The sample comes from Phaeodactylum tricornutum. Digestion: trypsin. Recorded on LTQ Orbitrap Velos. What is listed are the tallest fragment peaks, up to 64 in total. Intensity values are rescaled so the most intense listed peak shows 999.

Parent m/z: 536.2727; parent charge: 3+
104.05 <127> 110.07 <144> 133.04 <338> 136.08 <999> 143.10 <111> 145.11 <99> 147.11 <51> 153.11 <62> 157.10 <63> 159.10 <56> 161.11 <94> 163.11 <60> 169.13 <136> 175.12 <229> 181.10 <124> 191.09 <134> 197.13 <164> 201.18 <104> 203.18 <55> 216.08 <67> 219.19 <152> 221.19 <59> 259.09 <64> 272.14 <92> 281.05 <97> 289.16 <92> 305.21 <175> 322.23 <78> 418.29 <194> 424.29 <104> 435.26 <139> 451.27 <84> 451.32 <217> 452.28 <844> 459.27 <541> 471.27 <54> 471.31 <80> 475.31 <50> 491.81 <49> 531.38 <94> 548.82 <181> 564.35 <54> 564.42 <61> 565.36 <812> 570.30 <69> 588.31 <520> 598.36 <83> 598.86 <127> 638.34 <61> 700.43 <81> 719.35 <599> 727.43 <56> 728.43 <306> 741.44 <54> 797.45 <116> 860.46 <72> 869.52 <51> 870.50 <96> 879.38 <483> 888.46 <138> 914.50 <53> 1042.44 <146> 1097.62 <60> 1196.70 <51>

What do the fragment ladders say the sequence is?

At charge 3+, a precursor m/z of 536.2727 gives a neutral mass of 1605.796 Da.

Here is the y series, read from the C-terminus and starting from water plus a proton (19.018):
y1 175.12: +156.10 = R
y2 289.16: +114.04 = N
y4 459.27: +170.11 = a gap that could be A + V, or G + L/I
y5 588.31: +129.04 = E
y6 719.35: +131.04 = M
y7 879.38: +160.03 = C(+57.02)
y8 1042.44: +163.06 = Y
From the last y ion to the whole peptide (MH+): 564.36 = a gap that could be F + L/I, after taking off the terminal +304.21

Reading from the N-terminal end, the b series starts at a proton (1.007):
b1 452.28: +451.27 = F with the terminal +304.21
b2 565.36: +113.08 = L/I
b3 728.43: +163.07 = Y
b4 888.46: +160.03 = C(+57.02)

Partial sequence: [+304.2054]-FLYC[+57.0215]ME[170.11 Da]NR. Each L may be isoleucine.

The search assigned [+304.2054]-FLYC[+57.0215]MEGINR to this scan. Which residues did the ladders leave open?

- GI: calculated 170.106, observed 170.11
The peptide's calculated mass is 1605.795 Da.

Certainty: 99%
Fragment assignments: 136.08 is imm(Y); 452.28 is b_1; 565.36 is b_2; 719.35 is y_6; 459.27 is y_4; 588.31 is y_5; 879.38 is y_7; 133.04 is imm(C(cam)); 728.43 is b_3; 175.12 is y_1; 1042.44 is y_8; 888.46 is b_4; 104.05 is imm(M); 424.29 is a_1; 272.14 is y_2-NH3; 289.16 is y_2; 700.43 is a_3; 860.46 is a_4; 570.30 is y_5-H2O